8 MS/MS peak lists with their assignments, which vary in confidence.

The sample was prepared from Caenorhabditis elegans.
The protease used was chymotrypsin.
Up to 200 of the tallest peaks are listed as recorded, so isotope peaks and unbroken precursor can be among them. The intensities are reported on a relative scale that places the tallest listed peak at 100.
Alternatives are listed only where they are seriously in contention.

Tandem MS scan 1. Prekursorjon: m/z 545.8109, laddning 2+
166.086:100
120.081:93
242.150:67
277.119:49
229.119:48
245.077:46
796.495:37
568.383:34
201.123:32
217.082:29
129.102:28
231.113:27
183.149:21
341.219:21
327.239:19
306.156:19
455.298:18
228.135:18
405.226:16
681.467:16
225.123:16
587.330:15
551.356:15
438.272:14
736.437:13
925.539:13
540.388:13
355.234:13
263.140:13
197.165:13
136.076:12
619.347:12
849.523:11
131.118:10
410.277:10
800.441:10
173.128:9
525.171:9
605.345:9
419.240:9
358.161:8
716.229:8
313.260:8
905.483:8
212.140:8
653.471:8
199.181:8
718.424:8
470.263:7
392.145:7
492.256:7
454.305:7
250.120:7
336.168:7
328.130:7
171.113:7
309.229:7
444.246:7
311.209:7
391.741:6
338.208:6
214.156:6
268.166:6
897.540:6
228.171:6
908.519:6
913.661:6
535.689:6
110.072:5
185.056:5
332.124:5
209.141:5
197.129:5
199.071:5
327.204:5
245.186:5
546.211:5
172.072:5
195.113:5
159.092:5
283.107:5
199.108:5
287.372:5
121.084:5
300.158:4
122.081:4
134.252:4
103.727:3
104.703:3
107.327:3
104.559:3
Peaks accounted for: none
Match: no reliable match
Neutral mass: 1089.607 Da

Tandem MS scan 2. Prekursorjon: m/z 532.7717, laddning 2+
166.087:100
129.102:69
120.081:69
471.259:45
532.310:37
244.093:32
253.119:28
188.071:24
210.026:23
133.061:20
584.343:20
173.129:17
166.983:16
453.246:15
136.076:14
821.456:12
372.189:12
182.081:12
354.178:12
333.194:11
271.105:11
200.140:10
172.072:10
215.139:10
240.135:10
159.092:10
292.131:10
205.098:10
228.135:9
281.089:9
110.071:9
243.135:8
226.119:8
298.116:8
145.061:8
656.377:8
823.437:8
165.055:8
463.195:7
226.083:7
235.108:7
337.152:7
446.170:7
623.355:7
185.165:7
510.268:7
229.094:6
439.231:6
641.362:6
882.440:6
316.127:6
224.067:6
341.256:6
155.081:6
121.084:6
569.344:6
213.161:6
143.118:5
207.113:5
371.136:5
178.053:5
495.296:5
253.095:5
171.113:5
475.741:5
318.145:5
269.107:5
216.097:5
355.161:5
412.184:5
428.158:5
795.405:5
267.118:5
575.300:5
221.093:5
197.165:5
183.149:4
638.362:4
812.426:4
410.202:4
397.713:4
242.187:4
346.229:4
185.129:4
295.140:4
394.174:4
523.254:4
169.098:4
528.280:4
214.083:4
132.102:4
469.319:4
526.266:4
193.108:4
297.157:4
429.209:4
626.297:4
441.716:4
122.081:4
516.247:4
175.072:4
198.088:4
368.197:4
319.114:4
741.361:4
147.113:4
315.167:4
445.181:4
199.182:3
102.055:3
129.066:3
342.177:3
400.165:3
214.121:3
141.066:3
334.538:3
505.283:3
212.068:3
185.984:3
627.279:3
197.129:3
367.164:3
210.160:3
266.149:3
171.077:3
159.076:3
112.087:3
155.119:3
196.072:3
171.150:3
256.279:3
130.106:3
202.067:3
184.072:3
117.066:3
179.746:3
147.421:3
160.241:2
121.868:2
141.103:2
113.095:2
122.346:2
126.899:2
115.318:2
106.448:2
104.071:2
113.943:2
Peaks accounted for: 117.066 -> internal-GS-CO, 120.081 -> imm. F, 121.084 -> imm. F M+1, 143.118 -> internal-IG-CO, 145.061 -> internal-GS, 166.087 -> y1, 171.113 -> internal-IG, 172.072 -> internal-GN, 185.165 -> internal-VI-CO, 213.161 -> internal-VI, 216.097 -> a2, 226.083 -> b2-H2O, 229.094 -> internal-GNG, 235.108 -> y2-H2O, 244.093 -> b2, 253.119 -> y2, 292.131 -> y3-H2O, 316.127 -> internal-GNGS, 341.256 -> internal-KVI, 342.177 -> internal-IGNG, 354.178 -> b3-H2O, 355.161 -> b3-NH3, 372.189 -> b3, 397.713 -> b8-H2O++, 441.716 -> b9-NH3++, 453.246 -> b4-H2O, 463.195 -> y5-H2O, 471.259 -> b4, 584.343 -> b5, 623.355 -> b6-H2O, 641.362 -> b6, 795.405 -> b8-NH3, 812.426 -> b8, 821.456 -> y8, 882.440 -> b9-NH3
Match: DQKVIGNGSF, probability 0.98
Calculated mass: 1063.5298 Da
Precursor mass error: -0.9 ppm
Share of listed intensity explained: 41%
Neutral mass: 1063.529 Da

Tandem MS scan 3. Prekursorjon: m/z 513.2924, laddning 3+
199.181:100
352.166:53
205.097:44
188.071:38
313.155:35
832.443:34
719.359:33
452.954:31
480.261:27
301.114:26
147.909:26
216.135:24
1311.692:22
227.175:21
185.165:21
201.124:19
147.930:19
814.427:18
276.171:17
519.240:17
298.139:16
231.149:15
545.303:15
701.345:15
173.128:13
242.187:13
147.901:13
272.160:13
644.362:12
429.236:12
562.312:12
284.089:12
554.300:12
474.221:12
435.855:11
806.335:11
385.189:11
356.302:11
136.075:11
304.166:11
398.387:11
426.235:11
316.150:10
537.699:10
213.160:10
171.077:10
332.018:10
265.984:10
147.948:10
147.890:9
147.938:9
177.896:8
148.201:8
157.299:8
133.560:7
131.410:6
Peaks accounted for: 199.181 -> a2, 205.097 -> y1, 227.175 -> b2, 298.139 -> internal-DSL-H2O, 316.150 -> internal-DSL, 352.166 -> y2, 429.236 -> internal-DSLI, 480.261 -> y3, 562.312 -> y9++, 814.427 -> b8-H2O, 832.443 -> b8, 1311.692 -> y11
Match: IISTSKDSLIKFW, probability 0.98
Calculated mass: 1536.8552 Da
Precursor mass error: +0.1 ppm
Share of listed intensity explained: 36%
Neutral mass: 1536.855 Da

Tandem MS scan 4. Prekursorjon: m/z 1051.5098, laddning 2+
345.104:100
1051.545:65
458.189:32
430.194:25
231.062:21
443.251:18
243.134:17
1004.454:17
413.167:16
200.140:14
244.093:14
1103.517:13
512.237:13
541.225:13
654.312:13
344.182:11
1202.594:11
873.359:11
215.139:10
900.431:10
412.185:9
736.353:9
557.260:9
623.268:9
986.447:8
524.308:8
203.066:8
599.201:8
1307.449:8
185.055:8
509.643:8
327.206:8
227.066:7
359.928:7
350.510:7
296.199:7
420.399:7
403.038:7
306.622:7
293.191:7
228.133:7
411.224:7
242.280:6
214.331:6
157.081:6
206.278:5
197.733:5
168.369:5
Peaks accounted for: 200.140 -> internal-NI-CO, 203.066 -> a2, 215.139 -> internal-TI, 228.133 -> internal-NI, 231.062 -> b2, 243.134 -> y2-H2O, 244.093 -> internal-EN, 327.206 -> internal-NIV, 344.182 -> internal-TIE, 345.104 -> b3, 430.194 -> a4, 443.251 -> internal-VTIE, 458.189 -> b4, 557.260 -> b5, 900.431 -> b8, 986.447 -> y8-H2O, 1004.454 -> y8, 1103.517 -> y9, 1202.594 -> y10
Match: DDNIVTIEVVKEENENEL, probability 0.90
Calculated mass: 2101.0063 Da
Precursor mass error: -0.6 ppm
Share of listed intensity explained: 55%
Neutral mass: 2101.005 Da

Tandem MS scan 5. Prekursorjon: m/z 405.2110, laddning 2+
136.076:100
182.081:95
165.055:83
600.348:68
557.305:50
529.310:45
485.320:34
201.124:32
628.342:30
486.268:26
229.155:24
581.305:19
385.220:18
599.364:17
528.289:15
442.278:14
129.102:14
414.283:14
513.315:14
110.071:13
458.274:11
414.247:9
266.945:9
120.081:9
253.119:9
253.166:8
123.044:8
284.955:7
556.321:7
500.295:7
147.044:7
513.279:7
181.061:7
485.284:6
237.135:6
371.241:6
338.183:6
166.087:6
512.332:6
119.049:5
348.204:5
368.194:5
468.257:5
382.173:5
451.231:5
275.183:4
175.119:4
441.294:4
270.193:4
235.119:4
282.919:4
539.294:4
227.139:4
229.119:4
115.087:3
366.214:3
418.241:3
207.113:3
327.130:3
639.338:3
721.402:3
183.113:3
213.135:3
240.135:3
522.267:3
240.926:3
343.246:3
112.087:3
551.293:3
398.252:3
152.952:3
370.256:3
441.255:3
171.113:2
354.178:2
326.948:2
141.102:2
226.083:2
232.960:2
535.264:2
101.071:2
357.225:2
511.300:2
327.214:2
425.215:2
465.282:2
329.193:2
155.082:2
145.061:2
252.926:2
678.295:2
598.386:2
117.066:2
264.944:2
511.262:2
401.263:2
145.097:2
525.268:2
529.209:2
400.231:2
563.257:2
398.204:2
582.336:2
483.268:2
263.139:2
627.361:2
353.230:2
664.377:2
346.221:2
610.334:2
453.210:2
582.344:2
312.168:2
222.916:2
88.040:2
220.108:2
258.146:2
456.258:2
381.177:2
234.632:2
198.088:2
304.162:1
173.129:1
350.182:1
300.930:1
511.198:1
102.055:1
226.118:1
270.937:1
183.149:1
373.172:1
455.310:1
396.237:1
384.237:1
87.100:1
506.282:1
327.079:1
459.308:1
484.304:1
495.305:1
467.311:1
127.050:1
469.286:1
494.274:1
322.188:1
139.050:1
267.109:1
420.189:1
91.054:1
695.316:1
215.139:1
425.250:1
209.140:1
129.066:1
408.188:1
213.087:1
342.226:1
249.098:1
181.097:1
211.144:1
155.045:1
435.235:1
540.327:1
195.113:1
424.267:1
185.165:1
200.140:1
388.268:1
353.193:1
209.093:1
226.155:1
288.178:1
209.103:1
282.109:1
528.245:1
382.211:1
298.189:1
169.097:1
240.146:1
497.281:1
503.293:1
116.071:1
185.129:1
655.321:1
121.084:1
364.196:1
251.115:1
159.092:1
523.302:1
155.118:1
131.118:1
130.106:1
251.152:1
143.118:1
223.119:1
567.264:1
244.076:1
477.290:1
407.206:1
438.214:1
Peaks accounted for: 88.040 -> a1, 112.087 -> imm. R-NH3, 136.076 -> imm. Y, 182.081 -> y1, 201.124 -> a2, 229.119 -> b2, 234.632 -> b4-H2O++, 253.119 -> y2, 329.193 -> internal-RTA, 353.230 -> internal-IRT-H2O, 357.225 -> a3, 368.194 -> b3-NH3, 371.241 -> internal-IRT, 385.220 -> b3, 400.231 -> internal-RTAA, 442.278 -> internal-IRTA, 458.274 -> a4, 468.257 -> b4-H2O, 486.268 -> b4, 529.310 -> a5, 539.294 -> b5-H2O, 557.305 -> b5, 581.305 -> y5, 600.348 -> a6, 610.334 -> b6-H2O, 628.342 -> b6
Match: DIRTAAY, probability 0.80
Neutral mass: 808.407 Da

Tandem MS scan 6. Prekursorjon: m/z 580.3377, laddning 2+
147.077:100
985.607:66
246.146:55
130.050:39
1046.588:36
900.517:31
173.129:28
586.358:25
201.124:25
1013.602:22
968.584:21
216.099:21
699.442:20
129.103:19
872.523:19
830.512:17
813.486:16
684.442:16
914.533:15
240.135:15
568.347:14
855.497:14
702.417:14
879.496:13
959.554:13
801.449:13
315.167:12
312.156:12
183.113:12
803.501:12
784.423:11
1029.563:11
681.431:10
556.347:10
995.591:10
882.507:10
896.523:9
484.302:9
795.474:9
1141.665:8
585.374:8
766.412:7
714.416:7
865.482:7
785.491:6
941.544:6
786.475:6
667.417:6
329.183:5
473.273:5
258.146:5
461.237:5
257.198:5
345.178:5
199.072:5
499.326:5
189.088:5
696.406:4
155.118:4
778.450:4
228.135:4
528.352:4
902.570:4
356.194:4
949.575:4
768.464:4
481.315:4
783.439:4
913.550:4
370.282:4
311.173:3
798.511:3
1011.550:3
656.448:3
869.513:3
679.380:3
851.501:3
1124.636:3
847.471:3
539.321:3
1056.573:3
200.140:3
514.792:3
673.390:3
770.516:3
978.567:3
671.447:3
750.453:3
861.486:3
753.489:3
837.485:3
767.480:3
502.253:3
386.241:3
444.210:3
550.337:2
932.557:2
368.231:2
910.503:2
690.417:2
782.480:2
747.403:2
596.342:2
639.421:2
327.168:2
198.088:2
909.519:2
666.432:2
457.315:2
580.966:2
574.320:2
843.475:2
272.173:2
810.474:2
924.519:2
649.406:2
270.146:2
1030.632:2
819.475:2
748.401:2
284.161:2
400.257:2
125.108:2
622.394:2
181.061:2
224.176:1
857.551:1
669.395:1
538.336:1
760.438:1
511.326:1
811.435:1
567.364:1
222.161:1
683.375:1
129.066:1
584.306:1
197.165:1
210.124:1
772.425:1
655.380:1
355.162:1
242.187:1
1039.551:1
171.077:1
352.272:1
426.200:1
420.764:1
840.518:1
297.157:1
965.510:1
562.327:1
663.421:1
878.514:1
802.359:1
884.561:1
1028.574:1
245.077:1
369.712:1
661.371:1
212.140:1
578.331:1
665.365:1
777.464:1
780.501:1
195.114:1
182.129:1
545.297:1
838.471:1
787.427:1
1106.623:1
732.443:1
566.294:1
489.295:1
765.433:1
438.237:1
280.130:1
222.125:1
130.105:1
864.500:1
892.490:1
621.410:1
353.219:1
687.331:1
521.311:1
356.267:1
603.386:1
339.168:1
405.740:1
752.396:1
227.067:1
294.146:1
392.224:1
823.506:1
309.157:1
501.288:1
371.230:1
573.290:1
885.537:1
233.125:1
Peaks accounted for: 201.124 -> y2-H2O, 240.135 -> b2-H2O, 258.146 -> b2, 329.183 -> y3-H2O, 368.231 -> b3-H2O, 386.241 -> b3, 444.210 -> y4-NH3, 461.237 -> y4, 473.273 -> b4, 514.792 -> b9++, 568.347 -> b5-H2O, 574.320 -> y5, 586.358 -> b5, 669.395 -> y6-H2O, 671.447 -> a6, 681.431 -> b6-H2O, 699.442 -> b6, 785.491 -> a7, 795.474 -> b7-H2O, 813.486 -> b7, 913.550 -> a8, 924.519 -> b8-NH3, 941.544 -> b8, 1011.550 -> b9-NH3, 1028.574 -> b9
Match: KEKSIINQSL, probability 0.99
Calculated mass: 1158.6608 Da
Precursor mass error: +0.0 ppm
Share of listed intensity explained: 16%
Neutral mass: 1158.661 Da
Further peaks fit a co-eluting peptide: LSEKKISQVQ (2+, m/z 580.34): 147.077 -> y1, 246.146 -> y2, 702.417 -> y6, 786.475 -> b7, 830.512 -> y7, 914.533 -> b8, 959.554 -> y8, 1013.602 -> b9, 1046.588 -> y9

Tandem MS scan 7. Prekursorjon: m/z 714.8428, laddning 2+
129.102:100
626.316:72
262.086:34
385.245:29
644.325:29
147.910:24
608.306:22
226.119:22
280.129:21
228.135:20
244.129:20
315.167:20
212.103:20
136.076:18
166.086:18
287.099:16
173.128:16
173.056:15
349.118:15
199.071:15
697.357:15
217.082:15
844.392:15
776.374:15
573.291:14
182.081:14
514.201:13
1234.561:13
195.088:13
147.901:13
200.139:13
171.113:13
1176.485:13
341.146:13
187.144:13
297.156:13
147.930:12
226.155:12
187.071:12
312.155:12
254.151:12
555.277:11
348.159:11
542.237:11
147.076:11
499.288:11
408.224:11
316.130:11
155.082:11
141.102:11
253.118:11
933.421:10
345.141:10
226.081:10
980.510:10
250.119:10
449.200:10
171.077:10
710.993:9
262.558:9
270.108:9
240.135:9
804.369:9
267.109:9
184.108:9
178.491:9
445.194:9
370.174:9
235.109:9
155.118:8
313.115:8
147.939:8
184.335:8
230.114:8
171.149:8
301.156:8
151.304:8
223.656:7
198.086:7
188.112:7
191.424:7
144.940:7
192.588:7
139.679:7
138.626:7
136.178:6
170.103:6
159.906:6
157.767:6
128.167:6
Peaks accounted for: none
Match: not identified
Neutral mass: 1427.671 Da

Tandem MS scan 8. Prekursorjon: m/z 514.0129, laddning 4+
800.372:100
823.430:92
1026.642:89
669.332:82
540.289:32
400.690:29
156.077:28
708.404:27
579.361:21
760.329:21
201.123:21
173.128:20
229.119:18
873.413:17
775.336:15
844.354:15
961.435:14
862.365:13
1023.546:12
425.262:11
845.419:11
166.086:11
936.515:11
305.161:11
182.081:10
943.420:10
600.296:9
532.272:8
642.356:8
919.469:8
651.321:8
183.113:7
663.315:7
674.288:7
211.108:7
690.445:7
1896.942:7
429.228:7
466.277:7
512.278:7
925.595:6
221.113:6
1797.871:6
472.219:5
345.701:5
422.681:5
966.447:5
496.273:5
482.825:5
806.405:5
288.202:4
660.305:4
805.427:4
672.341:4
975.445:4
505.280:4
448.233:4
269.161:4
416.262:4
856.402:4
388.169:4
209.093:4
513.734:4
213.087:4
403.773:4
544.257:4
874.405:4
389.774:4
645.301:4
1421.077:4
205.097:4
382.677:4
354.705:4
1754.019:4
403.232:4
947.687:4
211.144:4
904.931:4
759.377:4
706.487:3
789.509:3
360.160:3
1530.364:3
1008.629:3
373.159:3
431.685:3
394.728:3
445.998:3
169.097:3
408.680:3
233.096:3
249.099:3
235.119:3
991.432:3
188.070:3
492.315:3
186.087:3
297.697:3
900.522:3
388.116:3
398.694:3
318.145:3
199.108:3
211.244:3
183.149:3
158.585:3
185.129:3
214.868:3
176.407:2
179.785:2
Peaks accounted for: 182.081 -> y1, 345.701 -> y5-H2O++, 354.705 -> y5++, 466.277 -> y3, 512.278 -> y8++, 579.361 -> y4, 708.404 -> y5, 805.427 -> y6-H2O, 806.405 -> y6-NH3, 823.430 -> y6, 936.515 -> y7, 1023.546 -> y8, 1797.871 -> y16, 1896.942 -> y17
Match: GVVTGRGNSSDSIDEIRKY, probability 0.99
Calculated mass: 2052.0236 Da
Precursor mass error: -0.5 ppm
Share of listed intensity explained: 20%
Neutral mass: 2052.022 Da